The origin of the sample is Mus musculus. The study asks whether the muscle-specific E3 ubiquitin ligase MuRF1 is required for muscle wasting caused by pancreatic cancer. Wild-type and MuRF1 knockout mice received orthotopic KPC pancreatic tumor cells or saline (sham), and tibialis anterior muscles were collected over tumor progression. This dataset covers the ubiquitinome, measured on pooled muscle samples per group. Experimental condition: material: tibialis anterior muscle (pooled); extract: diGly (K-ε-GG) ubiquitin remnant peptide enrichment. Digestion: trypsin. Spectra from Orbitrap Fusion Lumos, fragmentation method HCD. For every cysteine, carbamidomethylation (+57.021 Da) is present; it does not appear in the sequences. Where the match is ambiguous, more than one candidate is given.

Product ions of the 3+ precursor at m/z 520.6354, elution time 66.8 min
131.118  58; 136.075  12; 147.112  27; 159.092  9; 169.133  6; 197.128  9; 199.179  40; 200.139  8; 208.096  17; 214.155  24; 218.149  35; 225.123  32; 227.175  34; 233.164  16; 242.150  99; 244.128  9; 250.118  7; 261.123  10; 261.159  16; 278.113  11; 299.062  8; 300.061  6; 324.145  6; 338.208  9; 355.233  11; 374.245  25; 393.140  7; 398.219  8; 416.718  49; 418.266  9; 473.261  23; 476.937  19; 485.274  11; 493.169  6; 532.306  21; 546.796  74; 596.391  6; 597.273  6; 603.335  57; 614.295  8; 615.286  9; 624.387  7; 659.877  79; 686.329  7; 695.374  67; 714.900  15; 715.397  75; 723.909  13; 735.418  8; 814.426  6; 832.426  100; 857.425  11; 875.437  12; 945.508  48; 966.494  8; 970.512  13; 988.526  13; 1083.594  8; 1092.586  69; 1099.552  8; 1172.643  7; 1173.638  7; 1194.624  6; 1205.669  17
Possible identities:
1. LQIIFLHYNSIAK: 99%
Molecular formula: C75H118N18O18; Monoisotopic mass: 1558.8871 Da; Error: -1.8 ppm; Bond coverage: 11 of 12; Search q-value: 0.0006; Protein's organism: Mus musculus; Measured neutral mass: 1558.884 Da; Specificity: one end was not made by the enzyme; Order not fixed by the main ion series: S10-I11
Annotation: [(136.075, "immonium Y"), (147.112, "y1"), (199.179, "II-CO internal"), (200.139, "y2-H2O"), (214.155, "a2"), (218.149, "y2"), (225.123, "b2-NH3"), (227.175, "II internal"), (233.164, "IF-CO internal"), (242.150, "b2"), (250.118, "YN-CO internal"), (261.159, "IF internal"), (278.113, "YN internal"), (338.208, "b3-NH3"), (355.233, "b3"), (374.245, "IIF internal"), (398.219, "FLH internal"), (416.718, "y7++"), (418.266, "y4"), (473.261, "y8++"), (532.306, "y5"), (546.796, "y9++"), (603.335, "y10++"), (659.877, "y11++"), (695.374, "y6"), (714.900, "y12-H2O++"), (715.397, "y12-NH3++"), (723.909, "y12++"), (814.426, "y7-H2O"), (832.426, "y7"), (945.508, "y8"), (1092.586, "y9"), (1205.669, "y10")]